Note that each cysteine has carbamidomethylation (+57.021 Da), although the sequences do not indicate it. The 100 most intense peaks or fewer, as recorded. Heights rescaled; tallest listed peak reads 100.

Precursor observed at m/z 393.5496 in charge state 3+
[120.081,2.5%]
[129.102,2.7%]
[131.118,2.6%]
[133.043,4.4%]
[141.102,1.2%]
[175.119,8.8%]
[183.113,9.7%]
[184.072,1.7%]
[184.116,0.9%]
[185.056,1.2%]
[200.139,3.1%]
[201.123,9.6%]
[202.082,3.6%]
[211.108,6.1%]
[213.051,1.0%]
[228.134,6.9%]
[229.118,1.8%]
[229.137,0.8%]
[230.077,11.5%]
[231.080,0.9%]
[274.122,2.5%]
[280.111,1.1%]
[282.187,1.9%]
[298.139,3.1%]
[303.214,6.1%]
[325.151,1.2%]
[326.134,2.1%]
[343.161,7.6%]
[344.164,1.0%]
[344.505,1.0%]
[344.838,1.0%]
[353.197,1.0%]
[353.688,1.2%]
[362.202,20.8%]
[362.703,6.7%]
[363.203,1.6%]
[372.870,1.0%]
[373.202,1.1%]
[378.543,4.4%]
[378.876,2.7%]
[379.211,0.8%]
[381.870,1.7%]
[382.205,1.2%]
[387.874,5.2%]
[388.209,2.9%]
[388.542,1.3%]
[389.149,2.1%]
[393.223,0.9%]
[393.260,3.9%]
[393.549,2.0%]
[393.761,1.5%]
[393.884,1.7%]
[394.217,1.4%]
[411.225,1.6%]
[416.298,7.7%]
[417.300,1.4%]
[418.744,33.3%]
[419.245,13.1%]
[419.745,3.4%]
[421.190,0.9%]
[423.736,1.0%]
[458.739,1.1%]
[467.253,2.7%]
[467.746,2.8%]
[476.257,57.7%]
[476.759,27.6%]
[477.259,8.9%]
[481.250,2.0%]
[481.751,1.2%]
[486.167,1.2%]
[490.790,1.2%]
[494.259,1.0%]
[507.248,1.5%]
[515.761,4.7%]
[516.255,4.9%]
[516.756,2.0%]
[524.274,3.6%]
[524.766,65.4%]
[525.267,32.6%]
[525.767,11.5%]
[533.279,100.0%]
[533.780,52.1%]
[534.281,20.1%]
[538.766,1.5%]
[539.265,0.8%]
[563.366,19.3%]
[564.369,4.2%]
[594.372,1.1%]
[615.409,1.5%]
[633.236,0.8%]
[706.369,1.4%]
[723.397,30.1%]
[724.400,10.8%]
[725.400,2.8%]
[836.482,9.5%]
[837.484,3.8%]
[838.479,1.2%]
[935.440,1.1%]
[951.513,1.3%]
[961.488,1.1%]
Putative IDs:
* LNDLCFLKR	0.99
Mods: only the fixed ones
Molecular formula: C52H87N15O14S
Calculated monoisotopic mass: 1177.6278 Da
Explained intensity: 89%
Bond coverage: 8 of 8
Stretches of unproven order: none
Interpreted peaks: 120.081 [immonium F], 133.043 [immonium C(cam)], 175.119 [y1], 200.139 [a2], 201.123 [internal-DL-CO], 202.082 [internal-ND-CO], 211.108 [b2-NH3], 228.134 [b2], 229.118 [internal-DL], 229.137 [b2 isotope], 230.077 [internal-ND], 231.080 [internal-ND isotope], 274.122 [internal-LC], 282.187 [y4++], 303.214 [y2], 325.151 [b3-H2O], 326.134 [b3-NH3], 343.161 [b3], 344.164 [b3 isotope], 353.688 [y5-NH3++], 362.202 [y5++], 362.703 [y5++ isotope], 363.203 [y5++ 2nd isotope], 387.874 [precursor-NH3+++], 388.209 [precursor-NH3+++ isotope], 388.542 [precursor-NH3+++ 2nd isotope], 389.149 [internal-DLC], 393.549 [precursor+++], 393.884 [precursor+++ isotope], 394.217 [precursor+++ 2nd isotope], 416.298 [y3], 417.300 [y3 isotope], 418.744 [y6++], 419.245 [y6++ isotope], 419.745 [y6++ 2nd isotope], 421.190 [internal-LCF], 467.253 [y7-H2O++], 467.746 [y7-NH3++], 476.257 [y7++], 476.759 [y7++ isotope], 477.259 [y7++ 2nd isotope], 524.274 [y8-H2O++], 524.766 [y8-NH3++], 525.267 [y8-NH3++ isotope], 525.767 [y8-NH3++ 2nd isotope], 533.279 [y8++], 533.780 [y8++ isotope], 534.281 [y8++ 2nd isotope], 563.366 [y4], 564.369 [y4 isotope], 706.369 [y5-NH3], 723.397 [y5], 724.400 [y5 isotope], 725.400 [y5 2nd isotope], 836.482 [y6], 837.484 [y6 isotope], 951.513 [y7]

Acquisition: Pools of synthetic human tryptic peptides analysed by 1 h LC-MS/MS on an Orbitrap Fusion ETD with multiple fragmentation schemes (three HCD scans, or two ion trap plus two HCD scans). For these spectra the fragmentation method was HCD. Material: synthetic peptides.